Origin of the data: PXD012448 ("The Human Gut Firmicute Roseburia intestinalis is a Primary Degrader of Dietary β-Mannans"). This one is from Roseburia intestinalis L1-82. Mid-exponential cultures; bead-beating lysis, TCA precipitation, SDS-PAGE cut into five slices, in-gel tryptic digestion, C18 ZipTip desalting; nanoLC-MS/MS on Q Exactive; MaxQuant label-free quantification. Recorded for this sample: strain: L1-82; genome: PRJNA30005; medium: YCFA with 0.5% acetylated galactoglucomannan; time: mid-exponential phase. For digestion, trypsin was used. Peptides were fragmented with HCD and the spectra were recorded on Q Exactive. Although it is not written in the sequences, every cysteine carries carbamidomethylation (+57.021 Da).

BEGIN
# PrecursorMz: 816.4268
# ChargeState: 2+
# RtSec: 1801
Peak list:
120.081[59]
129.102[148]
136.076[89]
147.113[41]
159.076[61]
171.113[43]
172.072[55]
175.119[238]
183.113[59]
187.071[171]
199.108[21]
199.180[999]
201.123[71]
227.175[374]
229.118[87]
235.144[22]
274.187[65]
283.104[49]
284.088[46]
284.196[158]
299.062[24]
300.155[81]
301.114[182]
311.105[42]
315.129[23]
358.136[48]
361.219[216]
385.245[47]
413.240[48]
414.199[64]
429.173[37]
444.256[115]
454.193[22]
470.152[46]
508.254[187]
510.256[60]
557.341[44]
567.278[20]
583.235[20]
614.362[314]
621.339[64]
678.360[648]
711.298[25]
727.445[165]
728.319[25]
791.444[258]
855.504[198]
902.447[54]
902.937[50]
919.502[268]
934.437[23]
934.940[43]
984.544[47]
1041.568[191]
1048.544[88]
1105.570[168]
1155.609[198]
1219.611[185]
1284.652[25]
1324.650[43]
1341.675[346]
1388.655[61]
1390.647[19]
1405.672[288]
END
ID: LIGENGEQLGIM[+15.9949]SVR (99%)
Monoisotopic mass: 1630.8349 Da; Mass error: +2.6 ppm; Matched intensity: 86%; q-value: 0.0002; Source protein: Translation initiation factor IF-3 (infC, C7GFZ7); Residues: 13-27; Taxon: Roseburia intestinalis
Interpreted peaks: GE-CO internal (159.08) | IG internal (171.11) | NG internal (172.07) | y1 (175.12) | GE internal (187.07) | a2 (199.18) | b2 (227.18) | y2 (274.19) | GEN-H2O internal (283.10) | b3 (284.20) | IGE internal (300.16) | GEN internal (301.11) | GEQ internal (315.13) | GENG internal (358.14) | y3 (361.22) | a4 (385.25) | b4 (413.24) | IGEN internal (414.20) | NGEQ internal (429.17) | y4-CH4SO (444.26) | y4 (508.25) | b5-NH3 (510.26) | y5-CH4SO (557.34) | b6-NH3 (567.28) | y6-CH4SO (614.36) | y5 (621.34) | y6 (678.36) | y7-CH4SO (727.45) | y7 (791.44) | y8-CH4SO (855.50) | y8 (919.50) | y9-CH4SO (984.54) | y10-CH4SO (1041.57) | y9 (1048.54) | y10 (1105.57) | y11-CH4SO (1155.61) | y11 (1219.61) | y12-CH4SO (1284.65) | y13-CH4SO (1341.68) | y13-NH3 (1388.66) | y13 (1405.67)